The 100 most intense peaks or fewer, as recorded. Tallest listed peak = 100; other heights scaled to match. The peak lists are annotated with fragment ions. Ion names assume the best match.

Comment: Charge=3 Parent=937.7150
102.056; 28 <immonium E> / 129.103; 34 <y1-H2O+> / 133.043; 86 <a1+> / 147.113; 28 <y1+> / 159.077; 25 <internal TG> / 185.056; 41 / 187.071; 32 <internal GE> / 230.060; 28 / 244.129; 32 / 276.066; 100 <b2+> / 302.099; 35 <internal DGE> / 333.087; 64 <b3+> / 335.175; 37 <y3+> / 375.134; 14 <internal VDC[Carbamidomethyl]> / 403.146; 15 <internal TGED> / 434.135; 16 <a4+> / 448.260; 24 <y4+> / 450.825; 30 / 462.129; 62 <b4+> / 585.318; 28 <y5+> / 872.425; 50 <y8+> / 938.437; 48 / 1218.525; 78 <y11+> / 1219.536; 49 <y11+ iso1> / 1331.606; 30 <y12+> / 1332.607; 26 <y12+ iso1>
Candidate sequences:
1. C[Carbamidomethyl]DGEVDC[Carbamidomethyl]ITGEDEIGC[Carbamidomethyl]EGTEHLGMK 0.90
PTMs: carbamidomethylation on C1, carbamidomethylation on C7 and carbamidomethylation on C16
Error: +3.3 ppm
Explained intensity: 83%
Backbone bonds with an ion: 10 of 24
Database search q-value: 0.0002
Organism: Equus caballus
Precursor neutral mass: 2810.123 Da

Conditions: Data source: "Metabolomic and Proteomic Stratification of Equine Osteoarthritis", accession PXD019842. The sample analysed here came from Equus caballus. Recorded for this sample: material: synovial fluid; extract: ProteoMiner depleted. For digestion, trypsin was used. Source instrument: Q Exactive.